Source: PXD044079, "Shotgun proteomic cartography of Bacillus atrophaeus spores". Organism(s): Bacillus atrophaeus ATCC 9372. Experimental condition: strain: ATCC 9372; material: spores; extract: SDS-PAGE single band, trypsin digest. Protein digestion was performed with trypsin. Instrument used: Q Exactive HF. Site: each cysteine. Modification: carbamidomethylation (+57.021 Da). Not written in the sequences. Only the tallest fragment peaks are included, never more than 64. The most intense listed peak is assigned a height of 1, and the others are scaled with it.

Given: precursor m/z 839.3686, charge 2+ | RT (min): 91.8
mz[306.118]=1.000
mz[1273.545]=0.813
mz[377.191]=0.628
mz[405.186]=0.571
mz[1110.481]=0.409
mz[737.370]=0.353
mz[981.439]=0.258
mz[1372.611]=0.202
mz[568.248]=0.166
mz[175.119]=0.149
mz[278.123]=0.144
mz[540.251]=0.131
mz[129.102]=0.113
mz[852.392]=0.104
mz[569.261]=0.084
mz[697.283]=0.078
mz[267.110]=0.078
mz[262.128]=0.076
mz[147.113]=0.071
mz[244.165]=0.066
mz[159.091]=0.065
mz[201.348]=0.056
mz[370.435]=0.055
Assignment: (-17.03)-QGHVYEEDGATWFR
Chance of being right: 0.99
Lower-ranked matches: -
Precursor error: +0.4 ppm
Matched intensity: 88%
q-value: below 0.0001
Protein match: Arginine--tRNA ligase (argS, A0ABN3ZG68)
Measured neutral mass: 1676.723 Da
Order not shown by the fragments: Q1-H3, G9-F13
Fragment matches: 306.118 b3 | 1273.545 y10 | 377.191 a4 | 405.186 b4 | 1110.481 y9 | 737.370 y6 | 981.439 y8 | 1372.611 y11 | 568.248 b5 | 175.119 y1 | 278.123 a3 | 540.251 a5 | 852.392 y7 | 159.091 imm(W)